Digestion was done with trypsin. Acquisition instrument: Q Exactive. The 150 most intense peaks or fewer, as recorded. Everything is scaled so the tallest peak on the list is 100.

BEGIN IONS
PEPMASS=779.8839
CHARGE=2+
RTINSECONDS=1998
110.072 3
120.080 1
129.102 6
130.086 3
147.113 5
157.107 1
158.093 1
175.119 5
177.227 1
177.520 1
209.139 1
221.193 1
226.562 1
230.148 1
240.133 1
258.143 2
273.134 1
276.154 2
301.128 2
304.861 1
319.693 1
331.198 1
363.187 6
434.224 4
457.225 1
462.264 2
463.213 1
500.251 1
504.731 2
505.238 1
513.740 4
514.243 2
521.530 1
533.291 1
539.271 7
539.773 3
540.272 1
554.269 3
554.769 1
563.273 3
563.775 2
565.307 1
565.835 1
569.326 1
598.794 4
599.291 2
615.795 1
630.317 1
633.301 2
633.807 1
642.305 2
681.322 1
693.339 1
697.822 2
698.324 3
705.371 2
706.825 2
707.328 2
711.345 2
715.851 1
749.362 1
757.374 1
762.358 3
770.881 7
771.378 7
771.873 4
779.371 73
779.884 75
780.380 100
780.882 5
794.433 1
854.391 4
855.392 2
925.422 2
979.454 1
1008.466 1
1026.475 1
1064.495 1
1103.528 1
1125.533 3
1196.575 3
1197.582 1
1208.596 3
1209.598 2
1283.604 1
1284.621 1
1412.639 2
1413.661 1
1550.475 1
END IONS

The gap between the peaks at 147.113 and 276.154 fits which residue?
The peaks are 129.041 apart, matching glutamate (E) with residue mass 129.043.

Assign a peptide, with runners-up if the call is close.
{"HYRGPAGDATVASEK": "99%"}

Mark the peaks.
110.072 [imm(H)] | 129.102 [y1-H2O+] | 130.086 [y1-NH3+] | 147.113 [y1+] | 258.143 [y2-H2O+] | 273.134 [a2+] | 276.154 [y2+] | 301.128 [b2+] | 363.187 [y3+] | 434.224 [y4+] | 457.225 [b3+] | 463.213 [b9++] | 504.731 [b10-H2O++] | 513.740 [b10++] | 514.243 [b10++ 13C] | 533.291 [y5+] | 554.269 [b11-H2O++] | 554.769 [b11-H2O++ 13C] | 563.273 [b11++] | 563.775 [b11++ 13C] | 598.794 [b12++] | 599.291 [b12++ 13C] | 633.301 [b13-H2O++] | 633.807 [b13-H2O++ 13C] | 642.305 [b13++] | 697.822 [b14-H2O++] | 698.324 [b14-NH3++] | 705.371 [y7+] | 706.825 [b14++] | 707.328 [b14++ 13C] | 711.345 [y14++] | 770.881 [precursor-H2O++] | 771.378 [precursor-H2O++ 13C] | 771.873 [precursor-H2O++ 13C2] | 779.884 [precursor++] | 780.380 [precursor++ 13C] | 780.882 [precursor++ 13C2] | 854.391 [b8+] | 855.392 [b8+ 13C] | 925.422 [b9+] | 1008.466 [b10-H2O+] | 1026.475 [b10+] | 1125.533 [b11+] | 1196.575 [b12+] | 1197.582 [b12+ 13C] | 1283.604 [b13+] | 1412.639 [b14+]